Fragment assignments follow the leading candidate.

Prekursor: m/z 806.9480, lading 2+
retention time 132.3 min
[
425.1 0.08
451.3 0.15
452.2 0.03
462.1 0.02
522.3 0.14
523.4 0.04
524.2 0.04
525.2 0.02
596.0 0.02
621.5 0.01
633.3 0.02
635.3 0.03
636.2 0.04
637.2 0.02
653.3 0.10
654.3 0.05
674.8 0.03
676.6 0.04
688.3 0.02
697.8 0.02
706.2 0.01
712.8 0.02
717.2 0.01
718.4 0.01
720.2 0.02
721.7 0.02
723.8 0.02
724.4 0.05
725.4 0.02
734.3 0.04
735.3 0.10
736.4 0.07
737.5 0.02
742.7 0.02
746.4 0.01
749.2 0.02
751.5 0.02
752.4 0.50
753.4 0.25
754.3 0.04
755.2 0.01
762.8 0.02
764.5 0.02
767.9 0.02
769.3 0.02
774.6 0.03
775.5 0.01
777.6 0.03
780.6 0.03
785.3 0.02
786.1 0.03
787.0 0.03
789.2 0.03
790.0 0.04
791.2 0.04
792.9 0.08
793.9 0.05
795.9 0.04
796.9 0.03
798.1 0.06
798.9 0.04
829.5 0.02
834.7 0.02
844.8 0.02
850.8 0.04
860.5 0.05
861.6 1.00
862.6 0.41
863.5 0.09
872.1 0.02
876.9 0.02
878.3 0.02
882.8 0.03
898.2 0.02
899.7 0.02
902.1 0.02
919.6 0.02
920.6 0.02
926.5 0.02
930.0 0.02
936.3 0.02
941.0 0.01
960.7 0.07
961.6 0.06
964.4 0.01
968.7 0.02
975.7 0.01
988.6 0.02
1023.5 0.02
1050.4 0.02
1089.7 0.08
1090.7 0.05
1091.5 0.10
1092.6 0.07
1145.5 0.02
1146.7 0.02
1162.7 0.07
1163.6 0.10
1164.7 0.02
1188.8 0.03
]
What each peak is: y1 = 451.3; y2 = 522.3; y5 = 861.6; y6 = 960.7; y7 = 1089.7; y8 = 1188.8; b3 = 425.1; b4 = 524.2; b5 = 653.3; b6 = 752.4; b9 = 1091.5; b10 = 1162.7; b5-NH3 = 636.2; b6-H2O = 734.3; b6-NH3 = 735.3; a6 = 724.4; y1 M+1 = 452.2; y2 M+1 = 523.4; b5-NH3 M+1 = 637.2; b5 M+1 = 654.3; b6 M+1 = 753.4; y5 M+1 = 862.6; y7 M+1 = 1090.7; b9 M+1 = 1092.6
Possible identities: {"NFYVEVPELAK(tmtpro)": 0.99}
PTMs: a TMTpro tag on K11; Mass error: -1.1 ppm; Share of listed intensity explained: 64%; Cleavages seen: 6 of 10; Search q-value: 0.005; Protein: Probable ATP-dependent RNA helicase DDX46 (DDX46, Q7L014); Protein positions: 334-344; Organism: Homo sapiens; Measured neutral mass: 1611.881 Da; Order not fixed by the main ion series: N1-Y3, P7-L9

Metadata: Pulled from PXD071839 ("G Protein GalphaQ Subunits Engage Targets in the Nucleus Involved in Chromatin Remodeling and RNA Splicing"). The sample material stems from Homo sapiens. Sample conditions: strain: HEK293A; material: cells; extract: streptavidin pulldown of biotinylated proteins; multiplexed conditions: Galphaq(Q209L)-TurboID, Galphaq(wild type)-TurboID, TurboID-CaaX control. Proteolysis was carried out with trypsin. Fragmentation: CID; instrument: Orbitrap Fusion. Fragment masses are of low resolution, good to about 0.5 m/z.